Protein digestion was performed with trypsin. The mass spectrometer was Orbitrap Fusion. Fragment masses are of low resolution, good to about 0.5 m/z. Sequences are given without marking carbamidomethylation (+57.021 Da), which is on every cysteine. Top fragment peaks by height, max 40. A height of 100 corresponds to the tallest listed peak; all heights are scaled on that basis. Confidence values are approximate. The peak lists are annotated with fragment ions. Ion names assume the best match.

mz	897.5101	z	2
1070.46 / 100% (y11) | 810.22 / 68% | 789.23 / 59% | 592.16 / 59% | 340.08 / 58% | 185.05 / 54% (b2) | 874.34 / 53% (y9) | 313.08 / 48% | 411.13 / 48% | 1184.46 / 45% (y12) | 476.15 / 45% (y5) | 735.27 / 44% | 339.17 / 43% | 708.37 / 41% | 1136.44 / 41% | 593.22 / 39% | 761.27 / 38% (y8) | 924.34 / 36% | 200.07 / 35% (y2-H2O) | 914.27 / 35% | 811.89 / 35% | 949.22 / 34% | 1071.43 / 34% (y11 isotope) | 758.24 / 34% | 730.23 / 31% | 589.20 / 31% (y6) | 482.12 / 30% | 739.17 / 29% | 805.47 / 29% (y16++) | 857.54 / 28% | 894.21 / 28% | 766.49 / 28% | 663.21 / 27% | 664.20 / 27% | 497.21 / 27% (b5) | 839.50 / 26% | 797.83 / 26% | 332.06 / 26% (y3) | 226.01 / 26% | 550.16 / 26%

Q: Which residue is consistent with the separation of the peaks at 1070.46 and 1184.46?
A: The spacing comes out at 114.00. That corresponds to asparagine (N), residue mass 114.04.

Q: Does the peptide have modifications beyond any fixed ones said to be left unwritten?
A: No, none.

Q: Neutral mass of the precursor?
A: The value is 1793.006 Da, the product of (m/z − 1.00728) and 2.

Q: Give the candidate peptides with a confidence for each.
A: IAIAQLNPVIGDISGNAK (prob. 99%)

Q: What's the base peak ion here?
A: Assignment for m/z 1070.46: y11, i.e. the last 11 residues (PVIGDISGNAK), charge 1+.

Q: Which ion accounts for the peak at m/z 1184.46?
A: That peak, m/z 1184.46, is y12: the last 12 residues (NPVIGDISGNAK), charge 1+.

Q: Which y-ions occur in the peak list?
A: y3, y5, y6, y8, y9, y11, y12 and y16.